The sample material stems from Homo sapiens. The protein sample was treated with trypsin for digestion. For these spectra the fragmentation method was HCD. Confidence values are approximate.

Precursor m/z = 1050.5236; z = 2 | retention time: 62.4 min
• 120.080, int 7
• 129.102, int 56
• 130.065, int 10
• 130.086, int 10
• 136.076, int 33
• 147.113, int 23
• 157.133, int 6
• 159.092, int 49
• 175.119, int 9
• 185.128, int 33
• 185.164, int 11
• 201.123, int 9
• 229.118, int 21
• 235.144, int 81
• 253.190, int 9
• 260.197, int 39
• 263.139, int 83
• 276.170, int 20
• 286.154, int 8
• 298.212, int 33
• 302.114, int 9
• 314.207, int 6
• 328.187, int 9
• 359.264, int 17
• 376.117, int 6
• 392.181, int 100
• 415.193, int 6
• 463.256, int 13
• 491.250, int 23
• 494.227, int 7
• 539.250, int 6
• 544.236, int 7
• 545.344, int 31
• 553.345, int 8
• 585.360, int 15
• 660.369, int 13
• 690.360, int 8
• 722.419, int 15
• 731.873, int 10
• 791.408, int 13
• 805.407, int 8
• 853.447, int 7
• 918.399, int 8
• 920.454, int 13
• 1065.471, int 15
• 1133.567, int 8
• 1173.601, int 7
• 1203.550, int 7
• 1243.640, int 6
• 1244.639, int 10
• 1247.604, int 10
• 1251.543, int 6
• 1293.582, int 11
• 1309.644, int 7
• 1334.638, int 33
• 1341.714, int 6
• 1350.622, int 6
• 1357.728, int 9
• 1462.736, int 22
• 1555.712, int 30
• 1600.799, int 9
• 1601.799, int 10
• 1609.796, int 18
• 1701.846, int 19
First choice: YVEVFKSNNVEMDWVLK
Probability: 0.99
Mods: none | Elemental formula: C97H146N22O28S | Intensity explained: 73% | Protein: Heterogeneous nuclear ribonucleoprotein H (HNRNPH1, P31943) | Residues: 82-98 | Protein's organism: Homo sapiens | Measured neutral mass: 2099.033 Da | Stretches of unproven order: Y1-V2, N9-V10
Peak labels: b3 = 392.181 | b2 = 263.139 | a2 = 235.144 | y1-H2O = 129.102 | imm W = 159.092 | y2 = 260.197 | imm Y = 136.076 | y11 = 1334.638 | y4 = 545.344 | b13 = 1555.712 | y1 = 147.113 | b4 = 491.250 | y12 = 1462.736 | int(VE) = 229.118 | int(FK) = 276.170 | y13 = 1609.796 | y3 = 359.264 | a4 = 463.256 | y6 = 791.408 | y5 = 660.369 | y7 = 920.454 | y12++ = 731.873 | y1-NH3 = 130.086 | y10 = 1247.604 | int(VEV) = 328.187 | int(DW) = 302.114 | int(VE-CO) = 201.123 | y9 = 1133.567 | int(WV) = 286.154 | y13++ = 805.407 | b11 = 1309.644 | b7 = 853.447 | imm F = 120.080 | int(EMD) = 376.117 | int(SNNV) = 415.193